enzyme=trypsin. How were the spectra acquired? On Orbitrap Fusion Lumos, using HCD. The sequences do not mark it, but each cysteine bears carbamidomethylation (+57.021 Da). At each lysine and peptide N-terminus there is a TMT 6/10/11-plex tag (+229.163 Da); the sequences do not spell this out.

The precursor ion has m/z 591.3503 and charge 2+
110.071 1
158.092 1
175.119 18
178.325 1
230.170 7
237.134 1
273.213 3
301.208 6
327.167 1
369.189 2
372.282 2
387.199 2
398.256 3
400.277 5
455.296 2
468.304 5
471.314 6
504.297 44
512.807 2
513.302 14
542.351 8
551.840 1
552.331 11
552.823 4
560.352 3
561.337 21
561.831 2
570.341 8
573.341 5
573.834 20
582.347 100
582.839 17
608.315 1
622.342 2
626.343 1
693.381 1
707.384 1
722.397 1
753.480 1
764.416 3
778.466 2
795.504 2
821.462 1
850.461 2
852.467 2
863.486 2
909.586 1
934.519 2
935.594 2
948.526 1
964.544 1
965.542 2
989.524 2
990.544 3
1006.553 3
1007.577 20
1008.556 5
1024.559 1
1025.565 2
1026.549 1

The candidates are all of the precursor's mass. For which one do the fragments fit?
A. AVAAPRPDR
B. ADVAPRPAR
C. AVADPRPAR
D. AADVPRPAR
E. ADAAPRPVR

Select A (AVAAPRPDR).

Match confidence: 99%
Labelled peaks: y1-NH3 = 158.092, y1 = 175.119, whole tag = 230.170, a1 = 273.213, b1 = 301.208, y3-H2O = 369.189, a2 = 372.282, y3 = 387.199, b6++ = 398.256, b2 = 400.277, b3 = 471.314, b8++ = 504.297, b4 = 542.351, prec-H2O++ = 582.347, prec-NH3++ = 582.839, y5-H2O = 622.342, y6-H2O = 693.381, y7-H2O = 764.416, b6 = 795.504, y8-H2O = 863.486, b8 = 1007.577